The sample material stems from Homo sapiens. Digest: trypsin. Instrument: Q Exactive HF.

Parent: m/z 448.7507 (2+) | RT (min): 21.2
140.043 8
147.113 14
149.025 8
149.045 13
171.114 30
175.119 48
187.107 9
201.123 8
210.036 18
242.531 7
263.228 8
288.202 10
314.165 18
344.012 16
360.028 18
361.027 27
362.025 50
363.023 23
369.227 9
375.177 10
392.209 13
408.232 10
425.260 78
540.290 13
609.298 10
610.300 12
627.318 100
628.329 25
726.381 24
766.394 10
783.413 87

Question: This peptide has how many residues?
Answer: It has 8 residues.

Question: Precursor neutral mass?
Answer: With 1.00728 as the proton mass, (m/z − 1.00728) × 2 = 895.487 Da.

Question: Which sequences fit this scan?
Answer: LGVSDHIR
Assignment confidence: very strong

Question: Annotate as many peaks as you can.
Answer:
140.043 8 n/a
147.113 14 n/a
149.025 8 n/a
149.045 13 n/a
171.114 30 b2
175.119 48 y1
187.107 9 int(VS)
201.123 8 n/a
210.036 18 n/a
242.531 7 n/a
263.228 8 n/a
288.202 10 y2
314.165 18 y5²⁺
344.012 16 n/a
360.028 18 n/a
361.027 27 n/a
362.025 50 n/a
363.023 23 n/a
369.227 9 n/a
375.177 10 n/a
392.209 13 y7²⁺
408.232 10 y3-NH3
425.260 78 y3
540.290 13 y4
609.298 10 b6
610.300 12 y5-NH3
627.318 100 y5
628.329 25 n/a
726.381 24 y6
766.394 10 y7-NH3
783.413 87 y7

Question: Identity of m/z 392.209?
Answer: m/z 392.209: y7²⁺, the last 7 residues (GVSDHIR), charge 2+.